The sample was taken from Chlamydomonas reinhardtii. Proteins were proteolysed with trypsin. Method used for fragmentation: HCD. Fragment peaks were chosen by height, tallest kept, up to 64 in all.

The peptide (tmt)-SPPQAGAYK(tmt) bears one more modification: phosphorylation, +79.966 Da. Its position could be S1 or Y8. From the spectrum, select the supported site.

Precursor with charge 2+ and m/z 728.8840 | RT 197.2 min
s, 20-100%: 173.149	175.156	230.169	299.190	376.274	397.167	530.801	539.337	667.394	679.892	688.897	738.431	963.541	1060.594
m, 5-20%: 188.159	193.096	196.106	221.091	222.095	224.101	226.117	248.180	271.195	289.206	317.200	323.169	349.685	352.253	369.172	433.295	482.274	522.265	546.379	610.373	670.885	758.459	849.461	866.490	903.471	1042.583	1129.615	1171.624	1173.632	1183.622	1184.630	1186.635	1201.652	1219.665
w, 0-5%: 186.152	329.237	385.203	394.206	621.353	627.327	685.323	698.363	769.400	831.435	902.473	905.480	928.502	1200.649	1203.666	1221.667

The location is S1: (tmt)-S(ph)PPQAGAYK(tmt). Judged by b1 at 397.167, y7 at 963.541 and y8 at 1060.594, the fit is to S1 and not to Y8.

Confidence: 99%
Annotation:
226.117 → int. PQ
230.169 → tag ion
323.169 → int. PPQ
369.172 → a1
376.274 → y1
394.206 → int. PPQA
397.167 → b1
482.274 → y7 2+
522.265 → int. PPQAGA
530.801 → y8 2+
539.337 → y2
610.373 → y3
621.353 → b4-H3PO4
667.394 → y4
679.892 → prec-H3PO4 2+
738.431 → y5
849.461 → y6-NH3
866.490 → y6
963.541 → y7
1060.594 → y8